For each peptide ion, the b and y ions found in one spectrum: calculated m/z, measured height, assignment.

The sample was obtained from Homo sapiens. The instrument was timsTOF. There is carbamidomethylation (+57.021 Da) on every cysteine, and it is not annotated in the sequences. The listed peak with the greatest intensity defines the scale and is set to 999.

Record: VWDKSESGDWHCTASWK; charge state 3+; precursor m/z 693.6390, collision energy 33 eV
286.155: 293 "b2"
538.243: 374 "y8^2+"
752.340: 340 "y6"
775.820: 400 "y13^2+"
830.346: 332 "b14^2+"
839.868: 140 "y14^2+"
897.381: 497 "y15^2+"
990.421: 204 "y16^2+"
1004.432: 404 "b9"
1075.478: 557 "y8"
1190.505: 999 "y9"
1190.511: 42 "b10"

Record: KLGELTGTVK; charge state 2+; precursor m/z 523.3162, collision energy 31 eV
242.186: 213 "b2"
246.181: 309 "y2"
299.208: 238 "b3"
347.229: 192 "y3"
404.250: 799 "y4"
428.250: 217 "b4"
505.298: 422 "y5"
618.382: 472 "y6"
642.382: 247 "b6"
699.404: 176 "b7"
747.425: 280 "y7"
800.451: 163 "b8"
804.446: 999 "y8"
899.520: 397 "b9"
917.530: 535 "y9"

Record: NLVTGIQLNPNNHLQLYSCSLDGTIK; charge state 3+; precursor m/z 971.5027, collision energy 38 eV
228.134: 338 "b2"
327.203: 977 "b3"
428.250: 623 "b4"
485.272: 571 "b5"
490.740: 751 "y9^2+"
533.293: 533 "y5"
598.356: 639 "b6"
646.377: 518 "y6"
692.842: 706 "y12^2+"
726.414: 383 "b7"
817.914: 436 "y14^2+"
828.944: 548 "b15^2+"
839.499: 481 "b8"
893.440: 68 "y8"
931.957: 586 "y16^2+"
953.541: 75 "b9"
967.018: 699 "b17^2+"
980.472: 999 "y9"
980.483: 676 "y17^2+"
1037.505: 623 "y18^2+"
1090.549: 315 "b19^2+"
1094.047: 526 "y19^2+"
1143.535: 150 "y10"
1158.076: 481 "y20^2+"
1190.608: 601 "b21^2+"
1214.618: 473 "y21^2+"
1243.129: 398 "y22^2+"
1293.653: 593 "y23^2+"
1343.187: 548 "y24^2+"
1497.762: 158 "y13"

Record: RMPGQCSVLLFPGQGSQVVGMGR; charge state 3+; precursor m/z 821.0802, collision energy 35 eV
232.140: 725 "y2"
288.149: 411 "b2"
420.202: 699 "y4"
509.759: 450 "y10^2+"
515.252: 503 "b9^2+"
519.271: 431 "y5"
570.282: 392 "b5"
571.794: 999 "b10^2+"
586.796: 836 "y12^2+"
660.330: 483 "y13^2+"
722.365: 600 "b13^2+"
858.421: 568 "b16^2+"
890.451: 457 "y9"
916.413: 72 "b8"
946.479: 450 "y18^2+"
971.985: 581 "b18^2+"
1029.497: 333 "b9"
1075.531: 353 "y11"
1142.581: 450 "b10"
1144.061: 340 "b22^2+"
1172.584: 548 "y12"
1289.649: 59 "b11"
1319.652: 294 "y13"

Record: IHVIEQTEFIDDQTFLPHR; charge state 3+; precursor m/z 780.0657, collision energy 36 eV
251.150: 129 "b2"
350.219: 473 "b3"
360.706: 58 "b6^2+"
409.231: 999 "y3"
411.229: 491 "b7^2+"
449.748: 450 "y7^2+"
463.303: 397 "b4"
475.751: 280 "b8^2+"
522.315: 345 "y4"
549.285: 847 "b9^2+"
564.775: 532 "y9^2+"
592.345: 532 "b5"
605.827: 450 "b10^2+"
669.383: 614 "y5"
694.852: 409 "y11^2+"
720.404: 315 "b6"
770.431: 251 "y6"
784.883: 502 "b13^2+"
821.452: 222 "b7"
835.407: 263 "b14^2+"
873.926: 275 "y14^2+"
898.489: 327 "y7"
938.447: 304 "y15^2+"
950.494: 561 "b8"
994.989: 356 "y16^2+"
1013.516: 158 "y8"
1044.523: 567 "y17^2+"
1097.563: 158 "b9"
1128.543: 473 "y9"
1210.647: 146 "b10"
1241.627: 637 "y10"

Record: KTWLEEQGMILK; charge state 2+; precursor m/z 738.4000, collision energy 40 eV
529.313: 835 "b4"
561.343: 740 "y5"
658.356: 823 "b5"
689.401: 964 "y6"
818.444: 576 "y7"
972.479: 576 "b8"
1060.571: 447 "y9"
1103.519: 999 "b9"
1216.603: 129 "b10"